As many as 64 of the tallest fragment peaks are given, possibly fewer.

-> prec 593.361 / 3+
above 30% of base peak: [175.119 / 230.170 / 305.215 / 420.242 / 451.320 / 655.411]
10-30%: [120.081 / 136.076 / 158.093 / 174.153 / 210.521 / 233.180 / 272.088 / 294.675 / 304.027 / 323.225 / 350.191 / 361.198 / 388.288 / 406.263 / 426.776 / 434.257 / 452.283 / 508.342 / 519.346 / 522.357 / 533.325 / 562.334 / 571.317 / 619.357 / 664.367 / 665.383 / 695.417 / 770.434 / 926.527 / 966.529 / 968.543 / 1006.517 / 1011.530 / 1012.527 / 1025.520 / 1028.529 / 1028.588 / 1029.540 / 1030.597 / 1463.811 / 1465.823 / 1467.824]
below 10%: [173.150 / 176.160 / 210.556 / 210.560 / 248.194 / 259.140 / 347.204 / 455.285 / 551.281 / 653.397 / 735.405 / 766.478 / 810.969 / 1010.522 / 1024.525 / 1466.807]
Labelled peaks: 451.32 y1; 508.34 y2; 655.41 y3; 770.43 y4; 926.53 y6; 426.78 b2++; 455.29 b3++; 562.33 b5++; 1024.53 y7-NH3; 120.08 imm F; 305.22 cleaved tag; 1025.52 y7-NH3 M+1
Hits:
* (+304.21)-K(+304.21)DGVDFGK(+304.21) (confidence 99%)
Mods: a TMTpro tag on the N-terminus, a TMTpro tag on K1 and a TMTpro tag on K8
Monoisotopic mass: 1777.0556 Da
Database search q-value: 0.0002
Source protein: Fructose-bisphosphate aldolase B (Aldob, P00884)
Position in protein: 140-147
Neutral mass: 1777.061 Da

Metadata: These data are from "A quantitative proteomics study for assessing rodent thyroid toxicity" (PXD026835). The origin of the sample is Rattus norvegicus. Digestion enzyme: trypsin. Tandem mass spectra were obtained on Q Exactive HF by means of HCD fragmentation.